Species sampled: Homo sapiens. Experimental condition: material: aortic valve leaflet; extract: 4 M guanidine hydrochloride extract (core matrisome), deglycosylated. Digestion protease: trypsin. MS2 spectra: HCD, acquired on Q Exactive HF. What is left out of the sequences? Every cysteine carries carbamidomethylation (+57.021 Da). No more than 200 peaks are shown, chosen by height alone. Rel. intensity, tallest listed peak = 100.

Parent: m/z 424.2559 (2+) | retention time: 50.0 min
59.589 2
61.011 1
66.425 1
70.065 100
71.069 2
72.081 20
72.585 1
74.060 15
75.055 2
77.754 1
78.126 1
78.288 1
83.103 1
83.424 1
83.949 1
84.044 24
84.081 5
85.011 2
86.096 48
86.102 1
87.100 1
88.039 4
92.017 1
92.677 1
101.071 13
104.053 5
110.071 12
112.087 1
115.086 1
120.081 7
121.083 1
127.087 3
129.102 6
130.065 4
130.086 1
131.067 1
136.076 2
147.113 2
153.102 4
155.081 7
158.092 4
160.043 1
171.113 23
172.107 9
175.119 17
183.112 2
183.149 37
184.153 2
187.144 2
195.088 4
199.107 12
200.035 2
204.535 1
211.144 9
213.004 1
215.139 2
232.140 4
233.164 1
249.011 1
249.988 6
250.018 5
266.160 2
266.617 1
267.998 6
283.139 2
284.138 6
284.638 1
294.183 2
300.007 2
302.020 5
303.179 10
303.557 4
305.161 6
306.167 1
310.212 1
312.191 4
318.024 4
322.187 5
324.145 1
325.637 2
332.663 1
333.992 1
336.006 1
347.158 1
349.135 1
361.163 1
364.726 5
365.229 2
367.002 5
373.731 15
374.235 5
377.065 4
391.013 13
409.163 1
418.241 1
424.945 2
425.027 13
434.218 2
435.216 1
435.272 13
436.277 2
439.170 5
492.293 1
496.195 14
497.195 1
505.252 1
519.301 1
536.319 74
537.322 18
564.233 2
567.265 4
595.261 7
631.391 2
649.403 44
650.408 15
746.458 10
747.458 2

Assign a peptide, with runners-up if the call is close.
TPITLFR - secure

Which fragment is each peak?
70.065 immonium P
71.069 immonium P+i
74.060 a1
86.096 immonium L/I
87.100 immonium L/I+i
112.087 immonium R-NH3
120.081 immonium F
121.083 immonium F+i
158.092 y1-NH3
171.113 a2
175.119 y1
183.149 internal PI-CO
184.153 internal PI-CO+i
187.144 internal IT-CO
199.107 b2
211.144 internal PI
215.139 internal IT
294.183 b3-H2O
305.161 y2-NH3
306.167 y2-NH3+i
312.191 b3
322.187 y2
364.726 y6-H2O^2
365.229 y6-H2O^2+i
373.731 y6^2
374.235 y6^2+i
418.241 y3-NH3
435.272 y3
436.277 y3+i
536.319 y4
537.322 y4+i
631.391 y5-H2O
649.403 y5
650.408 y5+i
746.458 y6
747.458 y6+i